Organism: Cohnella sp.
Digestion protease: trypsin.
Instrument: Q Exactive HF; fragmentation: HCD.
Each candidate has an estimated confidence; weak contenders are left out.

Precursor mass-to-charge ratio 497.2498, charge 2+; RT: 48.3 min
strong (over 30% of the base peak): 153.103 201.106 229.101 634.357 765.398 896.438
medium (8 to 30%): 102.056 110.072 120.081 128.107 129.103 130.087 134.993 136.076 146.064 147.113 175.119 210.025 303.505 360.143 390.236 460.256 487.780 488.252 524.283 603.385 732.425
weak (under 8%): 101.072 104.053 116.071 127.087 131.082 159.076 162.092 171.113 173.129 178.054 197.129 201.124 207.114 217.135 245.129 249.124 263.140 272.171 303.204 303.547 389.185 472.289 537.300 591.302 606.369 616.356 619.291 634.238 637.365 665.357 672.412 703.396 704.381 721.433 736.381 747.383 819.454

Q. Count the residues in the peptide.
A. It contains 9 residues.

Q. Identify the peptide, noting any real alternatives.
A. PMMPFSGVK (99%)

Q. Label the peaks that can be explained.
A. 229.10: b2; 634.36: y6; 201.11: a2; 765.40: y7; 896.44: y8; 129.10: y1-H2O; 147.11: y1; 120.08: F immonium; 130.09: y1-NH3; 390.24: y4; 488.25: internal PFSGV; 360.14: b3; 104.05: M immonium; 303.20: y3; 389.19: internal PFSG; 245.13: internal PF; 537.30: y5; 747.38: y7-H2O; 217.14: internal PF-CO

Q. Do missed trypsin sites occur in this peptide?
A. No site was missed.